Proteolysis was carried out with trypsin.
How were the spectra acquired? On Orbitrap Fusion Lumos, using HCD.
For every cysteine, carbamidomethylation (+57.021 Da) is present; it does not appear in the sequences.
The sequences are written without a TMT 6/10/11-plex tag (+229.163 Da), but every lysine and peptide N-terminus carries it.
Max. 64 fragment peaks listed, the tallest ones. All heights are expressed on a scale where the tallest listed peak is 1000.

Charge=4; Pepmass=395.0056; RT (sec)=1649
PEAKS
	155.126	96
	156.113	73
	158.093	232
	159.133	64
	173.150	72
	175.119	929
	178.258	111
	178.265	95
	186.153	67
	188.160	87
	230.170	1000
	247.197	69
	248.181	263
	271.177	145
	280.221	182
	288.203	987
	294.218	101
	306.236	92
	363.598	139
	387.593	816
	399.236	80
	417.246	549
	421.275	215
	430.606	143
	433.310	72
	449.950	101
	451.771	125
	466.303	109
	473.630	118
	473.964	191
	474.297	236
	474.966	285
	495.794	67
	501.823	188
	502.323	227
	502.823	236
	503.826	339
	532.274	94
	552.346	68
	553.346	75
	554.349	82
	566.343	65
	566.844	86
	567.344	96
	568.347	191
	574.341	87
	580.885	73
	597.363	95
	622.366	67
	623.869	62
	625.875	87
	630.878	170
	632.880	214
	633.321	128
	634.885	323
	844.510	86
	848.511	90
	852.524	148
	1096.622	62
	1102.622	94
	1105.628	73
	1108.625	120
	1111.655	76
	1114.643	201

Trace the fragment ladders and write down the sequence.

Precursor: m/z 395.0056; charge: 4+; neutral mass: 1575.993 Da.

y ladder as read from the C-terminus, with water plus a proton (19.018) as the base:
y1 175.119: +156.101 = R
y2 288.203: +113.084 = L/I
y3 417.246: +129.043 = E
y4 532.274: +115.028 = D
y5 633.321: +101.047 = T
How far from the last y ion to MH+? 943.68 = a gap consistent with K(+229.16) + K(+229.16), after taking off the terminal +229.16

These steps get as far as {943.68}TDELR, leaving the gaps open. Mass does not tell L from I, so L stands for either.

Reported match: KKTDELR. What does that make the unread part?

[+229.1629]-K[+229.1629]K[+229.1629] accounts for the 943.68 gap (calc. 943.679).
Calculated mass 1575.992 Da; observed 1575.993 Da.

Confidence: confident
Peaks accounted for: cleaved tag 230.170, y2 288.203, y1 175.119, b4+++ 387.593, y3 417.246, y1-NH3 158.093, y2-NH3 271.177, b5+++ 430.606, y5 633.321, b1++ 294.218, y4 532.274, int KTD 574.341, y3-H2O 399.236, b4++ 580.885, y6++ 495.794